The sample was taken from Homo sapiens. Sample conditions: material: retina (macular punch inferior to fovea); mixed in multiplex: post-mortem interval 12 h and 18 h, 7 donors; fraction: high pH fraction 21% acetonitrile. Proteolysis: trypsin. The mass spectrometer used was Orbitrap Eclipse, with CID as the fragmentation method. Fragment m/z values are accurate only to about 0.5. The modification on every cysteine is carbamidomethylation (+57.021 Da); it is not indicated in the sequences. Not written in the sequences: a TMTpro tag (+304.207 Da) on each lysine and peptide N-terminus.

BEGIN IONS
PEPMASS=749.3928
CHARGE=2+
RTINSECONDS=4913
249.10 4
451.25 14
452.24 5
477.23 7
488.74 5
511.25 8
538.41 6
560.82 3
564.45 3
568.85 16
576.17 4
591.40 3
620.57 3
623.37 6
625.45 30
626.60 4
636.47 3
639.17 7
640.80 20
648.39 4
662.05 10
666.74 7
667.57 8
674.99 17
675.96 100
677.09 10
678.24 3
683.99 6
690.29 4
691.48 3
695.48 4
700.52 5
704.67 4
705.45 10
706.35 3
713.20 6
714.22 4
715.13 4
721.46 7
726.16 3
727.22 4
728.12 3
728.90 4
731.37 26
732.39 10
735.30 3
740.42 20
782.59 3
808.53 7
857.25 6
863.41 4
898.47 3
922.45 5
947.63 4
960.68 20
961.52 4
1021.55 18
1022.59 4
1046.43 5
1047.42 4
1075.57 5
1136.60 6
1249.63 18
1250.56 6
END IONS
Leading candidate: FDGALNVDLTE (very high)
Mods: only the fixed ones; Monoisotopic mass: 1496.7683 Da; Precursor mass error: +1.8 ppm; Matched intensity: 19%; Backbone bonds with an ion: 7 of 10; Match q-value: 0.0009; Residues the ladder does not order: D2-A4, T10-E11
Labelled peaks: precursor-H2O++ at 740.42, b9+ at 1249.63, b7+ at 1021.55, b5+ at 808.53, y4+ at 477.23, b9+ isotope at 1250.56, b8+ at 1136.60, b6+ at 922.45, y10+ at 1046.43, y2+ at 249.10, b4+ at 695.48, y6+ at 690.29, b7+ isotope at 1022.59